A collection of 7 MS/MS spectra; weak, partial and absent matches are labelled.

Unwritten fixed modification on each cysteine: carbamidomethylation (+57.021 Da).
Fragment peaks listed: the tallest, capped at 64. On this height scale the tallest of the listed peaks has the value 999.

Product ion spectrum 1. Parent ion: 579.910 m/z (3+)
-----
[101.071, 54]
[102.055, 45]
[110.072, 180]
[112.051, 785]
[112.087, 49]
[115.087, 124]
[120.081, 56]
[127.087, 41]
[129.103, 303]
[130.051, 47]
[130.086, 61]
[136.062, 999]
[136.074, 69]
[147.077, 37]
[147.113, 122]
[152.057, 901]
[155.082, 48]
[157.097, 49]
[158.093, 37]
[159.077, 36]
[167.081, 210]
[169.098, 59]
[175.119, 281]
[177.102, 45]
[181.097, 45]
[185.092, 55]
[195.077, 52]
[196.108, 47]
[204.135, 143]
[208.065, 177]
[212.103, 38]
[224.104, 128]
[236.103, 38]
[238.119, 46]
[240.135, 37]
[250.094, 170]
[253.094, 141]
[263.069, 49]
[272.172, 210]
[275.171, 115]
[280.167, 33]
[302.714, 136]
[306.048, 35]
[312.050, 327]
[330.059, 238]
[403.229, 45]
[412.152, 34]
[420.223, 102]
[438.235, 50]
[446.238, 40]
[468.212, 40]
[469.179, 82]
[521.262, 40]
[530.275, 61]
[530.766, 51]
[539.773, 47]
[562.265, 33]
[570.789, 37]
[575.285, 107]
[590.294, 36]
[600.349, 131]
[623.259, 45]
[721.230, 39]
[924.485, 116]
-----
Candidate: unassigned

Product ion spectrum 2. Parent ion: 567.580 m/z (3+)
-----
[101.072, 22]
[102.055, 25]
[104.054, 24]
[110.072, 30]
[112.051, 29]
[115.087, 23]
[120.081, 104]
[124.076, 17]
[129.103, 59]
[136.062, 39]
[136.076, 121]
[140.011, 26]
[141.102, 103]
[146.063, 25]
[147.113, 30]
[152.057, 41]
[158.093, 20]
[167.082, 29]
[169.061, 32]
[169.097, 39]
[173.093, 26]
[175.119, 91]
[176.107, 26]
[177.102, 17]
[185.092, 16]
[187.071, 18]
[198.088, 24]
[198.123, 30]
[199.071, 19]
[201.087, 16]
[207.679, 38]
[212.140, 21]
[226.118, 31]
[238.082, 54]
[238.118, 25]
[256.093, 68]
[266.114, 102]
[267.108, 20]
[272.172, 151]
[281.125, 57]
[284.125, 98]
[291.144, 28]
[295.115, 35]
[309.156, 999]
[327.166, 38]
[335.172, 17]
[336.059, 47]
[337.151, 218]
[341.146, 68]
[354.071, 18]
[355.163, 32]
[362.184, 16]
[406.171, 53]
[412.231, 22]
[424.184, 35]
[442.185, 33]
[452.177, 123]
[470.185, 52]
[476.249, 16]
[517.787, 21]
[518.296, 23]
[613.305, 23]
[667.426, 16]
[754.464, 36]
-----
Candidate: none found

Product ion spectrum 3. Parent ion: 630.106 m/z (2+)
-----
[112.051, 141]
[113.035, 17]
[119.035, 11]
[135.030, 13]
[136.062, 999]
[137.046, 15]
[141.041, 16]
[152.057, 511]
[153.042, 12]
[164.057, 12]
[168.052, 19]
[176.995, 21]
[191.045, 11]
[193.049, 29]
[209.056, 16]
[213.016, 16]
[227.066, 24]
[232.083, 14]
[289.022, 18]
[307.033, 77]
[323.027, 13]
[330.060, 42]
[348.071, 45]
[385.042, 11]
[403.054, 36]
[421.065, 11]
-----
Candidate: unidentified

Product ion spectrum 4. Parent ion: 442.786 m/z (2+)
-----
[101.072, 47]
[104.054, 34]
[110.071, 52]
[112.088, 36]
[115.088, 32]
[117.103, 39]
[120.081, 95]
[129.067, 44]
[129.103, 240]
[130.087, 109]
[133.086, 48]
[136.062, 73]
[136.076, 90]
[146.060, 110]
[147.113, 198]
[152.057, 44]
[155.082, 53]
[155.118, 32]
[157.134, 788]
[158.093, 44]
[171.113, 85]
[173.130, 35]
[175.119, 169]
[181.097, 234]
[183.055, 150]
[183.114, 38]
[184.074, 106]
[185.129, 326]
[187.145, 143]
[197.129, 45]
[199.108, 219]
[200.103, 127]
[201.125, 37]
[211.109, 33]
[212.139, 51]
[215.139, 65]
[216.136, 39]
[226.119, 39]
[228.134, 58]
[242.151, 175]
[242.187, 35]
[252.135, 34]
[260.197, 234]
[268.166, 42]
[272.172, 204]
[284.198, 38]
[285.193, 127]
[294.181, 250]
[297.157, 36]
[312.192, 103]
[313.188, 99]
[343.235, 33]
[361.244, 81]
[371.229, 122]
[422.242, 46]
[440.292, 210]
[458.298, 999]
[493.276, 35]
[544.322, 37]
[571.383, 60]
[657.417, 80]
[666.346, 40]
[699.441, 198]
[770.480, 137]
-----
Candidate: no reliable match

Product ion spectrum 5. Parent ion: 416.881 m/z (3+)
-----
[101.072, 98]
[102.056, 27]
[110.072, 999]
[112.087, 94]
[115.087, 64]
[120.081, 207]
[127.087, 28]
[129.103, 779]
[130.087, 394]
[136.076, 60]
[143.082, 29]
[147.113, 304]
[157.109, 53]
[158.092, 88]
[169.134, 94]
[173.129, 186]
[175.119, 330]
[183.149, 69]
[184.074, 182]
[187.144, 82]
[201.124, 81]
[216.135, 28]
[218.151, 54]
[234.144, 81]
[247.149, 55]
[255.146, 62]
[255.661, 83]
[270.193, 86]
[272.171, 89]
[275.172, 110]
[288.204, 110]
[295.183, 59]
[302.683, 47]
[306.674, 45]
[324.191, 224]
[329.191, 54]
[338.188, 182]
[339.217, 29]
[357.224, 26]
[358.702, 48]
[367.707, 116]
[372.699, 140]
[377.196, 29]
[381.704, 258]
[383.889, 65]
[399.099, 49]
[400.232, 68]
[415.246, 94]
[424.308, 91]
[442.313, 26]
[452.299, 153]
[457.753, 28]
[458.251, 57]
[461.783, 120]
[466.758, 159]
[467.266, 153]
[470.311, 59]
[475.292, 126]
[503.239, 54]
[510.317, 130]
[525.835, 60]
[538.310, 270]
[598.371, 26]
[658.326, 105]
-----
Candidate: unknown

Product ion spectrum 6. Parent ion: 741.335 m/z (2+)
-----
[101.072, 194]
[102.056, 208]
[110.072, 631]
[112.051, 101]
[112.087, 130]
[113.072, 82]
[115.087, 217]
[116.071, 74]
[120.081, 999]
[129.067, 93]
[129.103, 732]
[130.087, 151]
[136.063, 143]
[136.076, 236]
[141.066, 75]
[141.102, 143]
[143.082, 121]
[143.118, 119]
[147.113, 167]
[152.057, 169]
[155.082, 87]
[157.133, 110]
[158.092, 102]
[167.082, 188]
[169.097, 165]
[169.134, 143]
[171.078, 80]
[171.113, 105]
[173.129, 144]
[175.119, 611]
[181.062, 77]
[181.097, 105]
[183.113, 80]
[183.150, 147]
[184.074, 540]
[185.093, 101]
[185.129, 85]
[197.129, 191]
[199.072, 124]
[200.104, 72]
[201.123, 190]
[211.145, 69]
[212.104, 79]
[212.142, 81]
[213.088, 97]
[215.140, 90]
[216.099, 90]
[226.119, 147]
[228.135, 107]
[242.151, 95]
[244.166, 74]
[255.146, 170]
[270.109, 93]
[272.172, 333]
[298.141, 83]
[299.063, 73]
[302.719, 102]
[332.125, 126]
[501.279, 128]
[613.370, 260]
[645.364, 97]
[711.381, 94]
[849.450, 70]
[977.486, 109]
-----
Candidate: no peptide assigned

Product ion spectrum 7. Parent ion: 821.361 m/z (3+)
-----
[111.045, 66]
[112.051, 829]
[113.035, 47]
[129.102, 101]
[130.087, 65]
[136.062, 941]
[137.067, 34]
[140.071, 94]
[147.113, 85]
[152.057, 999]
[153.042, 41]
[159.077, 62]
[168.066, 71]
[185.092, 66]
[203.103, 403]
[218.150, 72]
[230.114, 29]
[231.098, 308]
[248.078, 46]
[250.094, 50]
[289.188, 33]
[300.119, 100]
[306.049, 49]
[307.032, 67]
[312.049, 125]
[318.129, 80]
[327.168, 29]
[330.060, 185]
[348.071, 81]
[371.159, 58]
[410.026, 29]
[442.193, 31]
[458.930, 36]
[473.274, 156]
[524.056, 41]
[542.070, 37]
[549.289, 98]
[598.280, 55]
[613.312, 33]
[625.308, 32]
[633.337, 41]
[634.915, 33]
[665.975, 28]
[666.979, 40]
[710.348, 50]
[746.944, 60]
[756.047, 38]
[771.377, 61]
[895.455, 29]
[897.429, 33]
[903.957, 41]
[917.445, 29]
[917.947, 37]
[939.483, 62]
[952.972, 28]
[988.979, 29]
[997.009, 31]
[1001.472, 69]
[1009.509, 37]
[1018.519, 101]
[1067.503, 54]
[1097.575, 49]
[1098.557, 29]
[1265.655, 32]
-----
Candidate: TESAAASGRTS(ph)PAPSSGRAS(ph)PSAAK
Chance of being right: 45%
Lower-ranked matches: TESAAAS(ph)GRTSPAPSSGRAS(ph)PSAAK (confidence 15%); TESAAASGRTS(ph)PAPS(ph)SGRASPSAAK (confidence 10%); TESAAASGRTS(ph)PAPSS(ph)GRASPSAAK (confidence 5%)
Labelled peaks for the first candidate:
| m/z | ion |
|---|---|
| 129.10 | y1-H2O |
| 130.09 | y1-NH3 |
| 147.11 | y1 |
| 203.10 | a2 |
| 218.15 | y2 |
| 230.11 | internal-SAA |
| 231.10 | b2 |
| 289.19 | y3 |
| 300.12 | b3-H2O |
| 318.13 | b3 |
| 327.17 | internal-PSAA |
| 371.16 | b4-H2O |
| 442.19 | b5-H2O |
| 473.27 | y5 |
| 549.29 | y12-H3PO4 2+ |
| 598.28 | y12 2+ |
| 633.34 | y14-H3PO4 2+ |
| 917.45 | y19-H3PO4 2+ |
| 917.95 | y19-H3PO4 2+ isotope |
| 1001.47 | b11-H3PO4 |
| 1067.50 | y23-H3PO4 2+ |
| 1097.58 | y12-H3PO4 |
| 1265.66 | y14-H3PO4 |

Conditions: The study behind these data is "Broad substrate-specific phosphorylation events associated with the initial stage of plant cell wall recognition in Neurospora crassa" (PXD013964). This sample is of Neurospora crassa origin. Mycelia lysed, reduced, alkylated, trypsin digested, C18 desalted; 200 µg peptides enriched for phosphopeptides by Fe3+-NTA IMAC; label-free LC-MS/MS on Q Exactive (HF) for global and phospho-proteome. Cleavage enzyme: trypsin.